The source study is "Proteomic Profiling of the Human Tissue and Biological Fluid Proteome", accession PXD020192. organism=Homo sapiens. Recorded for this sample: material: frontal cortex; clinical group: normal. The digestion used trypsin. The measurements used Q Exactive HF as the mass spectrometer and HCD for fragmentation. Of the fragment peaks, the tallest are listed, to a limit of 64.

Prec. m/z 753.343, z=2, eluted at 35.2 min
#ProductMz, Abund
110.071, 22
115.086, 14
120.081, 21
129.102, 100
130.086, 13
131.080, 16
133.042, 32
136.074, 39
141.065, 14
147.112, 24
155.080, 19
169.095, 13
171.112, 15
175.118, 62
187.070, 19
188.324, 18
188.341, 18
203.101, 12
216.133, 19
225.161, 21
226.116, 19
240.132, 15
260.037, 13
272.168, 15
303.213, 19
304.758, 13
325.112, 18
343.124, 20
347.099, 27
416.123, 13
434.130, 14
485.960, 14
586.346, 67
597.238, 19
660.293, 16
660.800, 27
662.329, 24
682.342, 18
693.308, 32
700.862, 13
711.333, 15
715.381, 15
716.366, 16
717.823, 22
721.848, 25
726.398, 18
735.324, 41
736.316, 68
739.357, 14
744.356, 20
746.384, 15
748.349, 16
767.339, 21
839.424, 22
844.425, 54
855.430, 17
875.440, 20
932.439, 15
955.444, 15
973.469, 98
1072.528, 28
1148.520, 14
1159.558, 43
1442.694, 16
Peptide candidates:
1. ADC[Carbamidomethyl]SVEEEPWKR (99%)
Modifications: carbamidomethylation on C3; Chemical formula: C63H96N18O23S; Intensity explained: 34%; From protein: Excitatory amino acid transporter 2 (SLC1A2, P43004); Organism: Homo sapiens; Cleavage: one end was not made by the enzyme; Residues whose order the peaks leave open: P9-W10
Peak labels: 973.47 [y7], 586.35 [y4], 175.12 [y1], 844.43 [y6], 1159.56 [y9], 133.04 [imm. C(cam)], 1072.53 [y8], 347.10 [b3], 717.82 [y11++], 303.21 [y2], 187.07 [b2], 660.29 [y10++], 955.44 [y7-H2O], 715.38 [y5], 434.13 [b4], 416.12 [b4-H2O]